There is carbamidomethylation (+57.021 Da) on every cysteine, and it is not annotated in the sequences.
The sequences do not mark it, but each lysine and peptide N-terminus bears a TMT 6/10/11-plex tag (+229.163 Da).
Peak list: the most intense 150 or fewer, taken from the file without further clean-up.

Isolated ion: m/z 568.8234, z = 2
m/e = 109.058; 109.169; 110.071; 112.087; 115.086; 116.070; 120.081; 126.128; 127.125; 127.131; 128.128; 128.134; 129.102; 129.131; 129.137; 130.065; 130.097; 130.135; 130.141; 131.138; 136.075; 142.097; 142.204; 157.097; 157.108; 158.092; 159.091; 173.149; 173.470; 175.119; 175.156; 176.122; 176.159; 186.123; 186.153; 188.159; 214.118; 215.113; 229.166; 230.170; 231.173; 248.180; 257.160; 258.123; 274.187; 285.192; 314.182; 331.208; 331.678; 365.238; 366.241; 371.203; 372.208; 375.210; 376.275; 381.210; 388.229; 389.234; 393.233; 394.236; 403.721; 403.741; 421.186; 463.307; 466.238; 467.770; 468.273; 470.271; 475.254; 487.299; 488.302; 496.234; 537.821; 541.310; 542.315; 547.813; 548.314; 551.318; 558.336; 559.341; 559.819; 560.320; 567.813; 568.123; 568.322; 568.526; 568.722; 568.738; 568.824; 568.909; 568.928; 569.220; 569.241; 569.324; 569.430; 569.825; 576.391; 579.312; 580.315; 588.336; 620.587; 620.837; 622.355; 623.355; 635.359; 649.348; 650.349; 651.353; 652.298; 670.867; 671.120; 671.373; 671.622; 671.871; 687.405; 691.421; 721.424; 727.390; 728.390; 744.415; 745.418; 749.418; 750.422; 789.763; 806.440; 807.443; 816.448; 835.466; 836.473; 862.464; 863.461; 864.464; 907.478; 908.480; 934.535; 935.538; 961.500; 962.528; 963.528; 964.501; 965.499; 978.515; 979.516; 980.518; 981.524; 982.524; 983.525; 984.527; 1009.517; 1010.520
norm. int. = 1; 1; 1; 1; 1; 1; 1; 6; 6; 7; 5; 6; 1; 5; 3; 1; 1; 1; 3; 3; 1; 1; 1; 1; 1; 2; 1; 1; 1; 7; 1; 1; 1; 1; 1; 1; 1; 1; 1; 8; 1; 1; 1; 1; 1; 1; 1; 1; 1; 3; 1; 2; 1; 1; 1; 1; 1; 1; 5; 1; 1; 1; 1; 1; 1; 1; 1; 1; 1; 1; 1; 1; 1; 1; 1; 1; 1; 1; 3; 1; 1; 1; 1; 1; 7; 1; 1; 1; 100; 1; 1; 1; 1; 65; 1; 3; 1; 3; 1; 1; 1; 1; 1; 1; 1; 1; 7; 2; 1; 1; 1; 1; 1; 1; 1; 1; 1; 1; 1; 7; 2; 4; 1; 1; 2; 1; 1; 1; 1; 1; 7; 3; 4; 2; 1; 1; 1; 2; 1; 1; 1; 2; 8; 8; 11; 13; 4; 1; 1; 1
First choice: YWAVGGVR, firm, 99%
Modifications: only the fixed ones
Elemental formula: C51[13C]4H82N13[15N]O12
Calculated mass: 1135.6341 Da
Error: -1.6 ppm
Bonds covered: 7 of 7
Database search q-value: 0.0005
Organism: Chaetomium thermophilum
Precursor neutral mass: 1135.632 Da
Peaks accounted for:
112.087 R-NH3 immonium
126.128 reporter
127.125 reporter
127.131 reporter
128.128 reporter
128.134 reporter
129.102 int(VG-CO)
129.131 reporter
129.137 reporter
130.135 reporter
130.141 reporter
131.138 reporter
136.075 Y immonium
157.097 int(VG)
157.108 y1-H2O
158.092 y1-NH3
159.091 W immonium
175.119 y1
176.122 y1 iso1
214.118 int(VGG)
230.170 tag ion
231.173 tag ion iso1
257.160 y2-NH3
258.123 int(WA)
274.187 y2
314.182 y3-NH3
331.208 y3
365.238 a1
366.241 a1 iso1
371.203 y4-NH3
372.208 y4-NH3 iso1
388.229 y4
389.234 y4 iso1
393.233 b1
394.236 b1 iso1
470.271 y5-NH3
487.299 y5
488.302 y5 iso1
541.310 y6-NH3
551.318 a2
558.336 y6
559.341 y6 iso1
559.819 p-H2O++
560.320 p-H2O++ iso1
568.824 p++
579.312 b2
580.315 b2 iso1
622.355 a3
623.355 a3 iso1
650.349 b3
651.353 b3 iso1
721.424 a4
727.390 y7-NH3
728.390 y7-NH3 iso1
744.415 y7
745.418 y7 iso1
749.418 b4
750.422 b4 iso1
806.440 b5
807.443 b5 iso1
835.466 a6
836.473 a6 iso1
863.461 b6
864.464 b6 iso1
934.535 a7
935.538 a7 iso1
962.528 b7
963.528 b7 iso1

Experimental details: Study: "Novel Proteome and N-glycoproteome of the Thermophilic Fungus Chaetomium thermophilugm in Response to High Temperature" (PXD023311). The sample is from Thermochaetoides thermophila. Sample details: strain: CGMCC 3.17990; material: mycelium; medium: CCM medium; time: 3 days growth; temperature: 30, 50 and 55 °C mixed in one TMT set; fraction: 16. Peptides were produced with trypsin as the protease. The peptide ions were fragmented by HCD; the mass spectrometer was Q Exactive Plus.